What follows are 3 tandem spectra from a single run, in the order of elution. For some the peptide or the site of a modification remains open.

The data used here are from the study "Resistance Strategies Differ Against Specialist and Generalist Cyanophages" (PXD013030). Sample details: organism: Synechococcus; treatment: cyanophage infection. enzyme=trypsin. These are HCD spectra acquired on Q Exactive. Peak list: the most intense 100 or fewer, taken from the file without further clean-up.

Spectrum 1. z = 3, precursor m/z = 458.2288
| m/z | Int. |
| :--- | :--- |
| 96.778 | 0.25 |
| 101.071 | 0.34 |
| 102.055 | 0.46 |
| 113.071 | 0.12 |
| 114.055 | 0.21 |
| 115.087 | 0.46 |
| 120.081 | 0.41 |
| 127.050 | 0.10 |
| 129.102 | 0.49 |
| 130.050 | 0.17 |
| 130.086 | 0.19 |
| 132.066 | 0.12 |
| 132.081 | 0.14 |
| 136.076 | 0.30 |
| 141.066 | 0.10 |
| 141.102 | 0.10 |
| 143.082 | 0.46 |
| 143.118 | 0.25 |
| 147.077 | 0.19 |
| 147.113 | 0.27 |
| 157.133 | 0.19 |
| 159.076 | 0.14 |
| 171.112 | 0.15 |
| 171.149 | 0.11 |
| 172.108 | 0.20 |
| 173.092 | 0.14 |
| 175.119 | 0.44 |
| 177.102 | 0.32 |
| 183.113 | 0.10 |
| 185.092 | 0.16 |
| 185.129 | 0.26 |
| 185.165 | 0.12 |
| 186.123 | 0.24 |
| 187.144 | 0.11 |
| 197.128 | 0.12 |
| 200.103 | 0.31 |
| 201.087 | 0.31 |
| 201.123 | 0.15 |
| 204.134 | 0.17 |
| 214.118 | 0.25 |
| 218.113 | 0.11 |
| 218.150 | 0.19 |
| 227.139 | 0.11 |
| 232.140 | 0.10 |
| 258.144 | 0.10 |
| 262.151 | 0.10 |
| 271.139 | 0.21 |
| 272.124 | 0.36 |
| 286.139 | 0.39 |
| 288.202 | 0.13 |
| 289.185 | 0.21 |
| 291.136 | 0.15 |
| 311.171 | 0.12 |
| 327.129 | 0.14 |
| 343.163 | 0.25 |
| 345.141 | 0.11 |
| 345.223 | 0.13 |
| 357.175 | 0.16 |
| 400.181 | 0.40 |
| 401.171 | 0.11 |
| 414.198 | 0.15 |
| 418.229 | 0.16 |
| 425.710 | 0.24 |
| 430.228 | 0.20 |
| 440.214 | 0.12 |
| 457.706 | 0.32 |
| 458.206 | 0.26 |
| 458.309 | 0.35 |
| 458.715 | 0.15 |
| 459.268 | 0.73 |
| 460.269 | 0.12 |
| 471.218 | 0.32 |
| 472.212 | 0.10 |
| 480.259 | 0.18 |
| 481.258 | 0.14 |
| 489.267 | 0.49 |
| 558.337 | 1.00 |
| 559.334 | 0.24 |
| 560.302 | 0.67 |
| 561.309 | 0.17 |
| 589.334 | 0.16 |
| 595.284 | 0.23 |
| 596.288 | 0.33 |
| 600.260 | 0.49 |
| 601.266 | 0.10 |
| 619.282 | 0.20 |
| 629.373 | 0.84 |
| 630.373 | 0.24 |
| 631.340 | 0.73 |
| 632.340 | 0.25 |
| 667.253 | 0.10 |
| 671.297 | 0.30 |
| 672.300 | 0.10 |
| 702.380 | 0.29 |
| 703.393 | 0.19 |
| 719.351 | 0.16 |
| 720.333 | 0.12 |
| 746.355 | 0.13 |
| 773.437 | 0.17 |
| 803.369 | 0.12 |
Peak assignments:
101.071	a(1)
102.055	E immonium
129.102	y(1)-H2O
130.086	y(1)-NH3
147.113	y(1)
172.108	a(2)
200.103	b(2)
201.123	y(2)-NH3
214.118	internal AAA
218.150	y(2)
271.139	b(3)
272.124	internal AAE
289.185	y(3)
343.163	internal AAEA
400.181	b(4)
418.229	y(4)
471.218	b(5)
489.267	y(5)
560.302	y(6)
561.309	y(6) M+1
600.260	b(6)
601.266	b(6) M+1
631.340	y(7)
632.340	y(7) M+1
671.297	b(7)
672.300	b(7) M+1
702.380	y(8)
Putative peptide: [+57.0215]-AAAEAEAAAAAEAAK
Est. probability: 55%
Close rivals: AAAE[+57.0215]AEAAAAAEAAK (confidence 10%); AAAEAE[+57.0215]AAAAAEAAK (confidence 5%)

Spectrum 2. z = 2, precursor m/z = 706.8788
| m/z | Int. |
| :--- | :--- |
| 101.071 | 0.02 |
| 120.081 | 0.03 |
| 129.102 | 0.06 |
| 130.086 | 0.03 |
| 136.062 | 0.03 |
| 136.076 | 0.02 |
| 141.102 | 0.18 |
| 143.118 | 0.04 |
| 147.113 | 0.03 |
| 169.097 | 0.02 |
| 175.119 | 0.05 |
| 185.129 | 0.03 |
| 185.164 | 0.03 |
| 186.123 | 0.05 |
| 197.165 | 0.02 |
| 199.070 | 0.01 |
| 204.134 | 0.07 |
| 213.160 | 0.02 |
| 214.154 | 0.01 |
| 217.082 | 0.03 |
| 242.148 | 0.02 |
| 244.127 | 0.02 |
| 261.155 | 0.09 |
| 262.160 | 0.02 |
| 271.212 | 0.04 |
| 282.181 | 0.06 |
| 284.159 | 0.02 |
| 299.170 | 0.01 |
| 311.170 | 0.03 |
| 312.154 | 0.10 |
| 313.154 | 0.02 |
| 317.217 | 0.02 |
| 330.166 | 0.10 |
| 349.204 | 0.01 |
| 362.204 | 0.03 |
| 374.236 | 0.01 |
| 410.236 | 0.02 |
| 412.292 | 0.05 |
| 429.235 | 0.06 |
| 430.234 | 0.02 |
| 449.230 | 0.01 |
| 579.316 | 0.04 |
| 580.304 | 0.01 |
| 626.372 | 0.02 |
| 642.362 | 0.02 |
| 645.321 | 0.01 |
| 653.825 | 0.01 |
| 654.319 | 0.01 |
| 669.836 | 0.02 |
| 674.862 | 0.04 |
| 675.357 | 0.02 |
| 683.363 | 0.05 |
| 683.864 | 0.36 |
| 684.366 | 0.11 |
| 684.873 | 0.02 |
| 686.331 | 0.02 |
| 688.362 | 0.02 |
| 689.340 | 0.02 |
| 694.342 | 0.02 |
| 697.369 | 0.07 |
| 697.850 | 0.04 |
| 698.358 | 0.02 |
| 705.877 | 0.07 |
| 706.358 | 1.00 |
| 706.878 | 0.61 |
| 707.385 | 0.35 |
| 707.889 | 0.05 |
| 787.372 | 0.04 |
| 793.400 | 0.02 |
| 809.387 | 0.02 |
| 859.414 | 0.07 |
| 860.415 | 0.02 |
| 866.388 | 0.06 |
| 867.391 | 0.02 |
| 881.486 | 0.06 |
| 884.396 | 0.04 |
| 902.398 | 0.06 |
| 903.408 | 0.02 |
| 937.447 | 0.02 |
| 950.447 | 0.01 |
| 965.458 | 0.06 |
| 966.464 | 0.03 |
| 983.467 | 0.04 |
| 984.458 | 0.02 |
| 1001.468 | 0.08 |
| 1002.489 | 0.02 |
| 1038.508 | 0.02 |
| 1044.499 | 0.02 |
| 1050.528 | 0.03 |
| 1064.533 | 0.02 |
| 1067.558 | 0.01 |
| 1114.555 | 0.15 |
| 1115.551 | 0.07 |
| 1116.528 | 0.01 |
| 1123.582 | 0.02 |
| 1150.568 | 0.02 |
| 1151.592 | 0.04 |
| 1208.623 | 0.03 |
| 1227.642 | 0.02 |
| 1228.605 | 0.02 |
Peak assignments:
136.076	Y immonium
175.119	y(1)
186.123	b(1)
271.212	a(2)
282.181	b(2)-NH3
412.292	b(3)
429.235	internal IVDT
430.234	internal IVDT M+1
686.331	y(6)
706.878	parent^2
707.385	parent^2 M+1
707.889	parent^2 M+2
787.372	y(7)
884.396	y(8)-H2O
902.398	y(8)
903.408	y(8) M+1
983.467	y(9)-H2O
1001.468	y(9)
1114.555	y(10)
1115.551	y(10) M+1
1150.568	b(10)-NH3
1227.642	y(11)
Putative peptide: [+57.0215]-KIIVDTYGGYAR
Est. probability: 65%
Close rivals: K[+57.0215]IIVDTYGGYAR (confidence 25%)

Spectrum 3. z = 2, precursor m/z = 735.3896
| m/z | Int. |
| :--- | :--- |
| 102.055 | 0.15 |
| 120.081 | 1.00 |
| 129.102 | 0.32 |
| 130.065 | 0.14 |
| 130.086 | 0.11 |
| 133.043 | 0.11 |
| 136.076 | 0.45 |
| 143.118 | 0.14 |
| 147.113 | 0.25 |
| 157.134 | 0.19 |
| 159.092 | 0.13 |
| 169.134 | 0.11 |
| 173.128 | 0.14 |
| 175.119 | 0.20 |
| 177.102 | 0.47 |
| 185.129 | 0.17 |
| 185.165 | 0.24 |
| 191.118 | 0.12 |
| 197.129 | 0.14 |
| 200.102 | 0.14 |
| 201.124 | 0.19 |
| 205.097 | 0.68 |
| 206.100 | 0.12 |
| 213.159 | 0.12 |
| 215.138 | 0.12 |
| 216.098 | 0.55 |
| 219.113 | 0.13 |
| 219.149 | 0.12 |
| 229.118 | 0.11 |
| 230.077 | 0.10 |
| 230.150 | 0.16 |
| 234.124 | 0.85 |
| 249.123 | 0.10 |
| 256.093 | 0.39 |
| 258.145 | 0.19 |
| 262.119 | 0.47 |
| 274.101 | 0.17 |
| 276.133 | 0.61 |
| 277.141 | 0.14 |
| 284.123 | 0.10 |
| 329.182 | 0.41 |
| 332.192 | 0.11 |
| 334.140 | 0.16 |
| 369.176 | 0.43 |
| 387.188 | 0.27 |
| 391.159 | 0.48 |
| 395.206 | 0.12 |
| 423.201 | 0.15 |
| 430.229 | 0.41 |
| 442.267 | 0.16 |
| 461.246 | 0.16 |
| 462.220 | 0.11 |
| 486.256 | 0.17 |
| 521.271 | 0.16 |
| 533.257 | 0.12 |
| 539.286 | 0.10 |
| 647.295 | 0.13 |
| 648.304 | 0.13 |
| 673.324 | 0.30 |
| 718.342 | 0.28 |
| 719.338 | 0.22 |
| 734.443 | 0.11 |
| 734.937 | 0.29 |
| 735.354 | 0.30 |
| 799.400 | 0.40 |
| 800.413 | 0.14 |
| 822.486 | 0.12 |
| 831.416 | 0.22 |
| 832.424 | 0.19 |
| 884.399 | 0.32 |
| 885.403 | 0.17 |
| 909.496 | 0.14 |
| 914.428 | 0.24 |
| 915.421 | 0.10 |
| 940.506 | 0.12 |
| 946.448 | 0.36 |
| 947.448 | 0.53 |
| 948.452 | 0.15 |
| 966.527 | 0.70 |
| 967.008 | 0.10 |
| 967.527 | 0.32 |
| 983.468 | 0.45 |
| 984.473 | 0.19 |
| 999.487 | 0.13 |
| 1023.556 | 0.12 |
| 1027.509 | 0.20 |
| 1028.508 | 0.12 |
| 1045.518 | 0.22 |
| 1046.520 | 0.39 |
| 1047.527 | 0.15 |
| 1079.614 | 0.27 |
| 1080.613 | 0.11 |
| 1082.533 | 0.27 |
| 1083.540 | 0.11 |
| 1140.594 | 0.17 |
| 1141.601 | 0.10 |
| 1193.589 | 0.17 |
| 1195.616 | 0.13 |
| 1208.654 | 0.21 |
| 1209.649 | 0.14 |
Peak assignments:
102.055	E immonium
120.081	F immonium
129.102	y(1)-H2O
130.086	y(1)-NH3
147.113	y(1)
234.124	a(2)
258.145	internal IGS
262.119	b(2)
387.188	internal EIGS
391.159	b(3)
822.486	y(8)
909.496	y(9)
966.527	y(10)
967.527	y(10) M+1
1079.614	y(11)
1080.613	y(11) M+1
1208.654	y(12)
1209.649	y(12) M+1
Putative peptide: [+57.0215]-GFEIGSGFSGTLLK
Est. probability: 35%